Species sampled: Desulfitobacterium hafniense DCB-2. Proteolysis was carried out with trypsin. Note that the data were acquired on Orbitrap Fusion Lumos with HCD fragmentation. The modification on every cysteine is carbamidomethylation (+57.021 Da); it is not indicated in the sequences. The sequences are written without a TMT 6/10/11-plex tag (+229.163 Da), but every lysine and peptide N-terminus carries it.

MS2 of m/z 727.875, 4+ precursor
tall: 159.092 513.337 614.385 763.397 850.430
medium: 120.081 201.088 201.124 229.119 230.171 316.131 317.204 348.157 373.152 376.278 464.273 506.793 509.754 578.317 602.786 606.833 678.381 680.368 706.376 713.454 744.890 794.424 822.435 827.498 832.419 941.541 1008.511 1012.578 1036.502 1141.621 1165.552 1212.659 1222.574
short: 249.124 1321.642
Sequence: SFNQGSWEGVVEFAEANNVTHK, 99%
Molecular formula: C124[13C]8H196N32[15N]2O40 | Backbone bonds with an ion: 21 of 21 | From protein: Basic membrane lipoprotein (Dhaf_2259, B8FSS9) | Protein positions: 59-80 | Taxon: Desulfitobacterium hafniense | Observed mass: 2907.471 Da | Stretches of unproven order: none
Fragment annotation:
- 120.08: F immonium
- 159.09: W immonium
- 201.09: internal-AE
- 201.12: internal-VT
- 229.12: internal-VE
- 230.17: cleaved tag
- 316.13: internal-WE
- 317.20: b1
- 348.16: internal-EFA
- 373.15: internal-WEG
- 376.28: y1
- 464.27: b2
- 506.79: y7++
- 513.34: y2
- 578.32: b3
- 606.83: y9++
- 614.39: y3
- 678.38: a4
- 680.37: y10++
- 706.38: b4
- 713.45: y4
- 744.89: y11++
- 763.40: b5
- 794.42: y12++
- 822.44: a6
- 827.50: y5
- 832.42: b6-H2O
- 850.43: b6
- 941.54: y6
- 1008.51: a7
- 1012.58: y7
- 1036.50: b7
- 1141.62: y8
- 1165.55: b8
- 1212.66: y9
- 1222.57: b9
- 1321.64: b10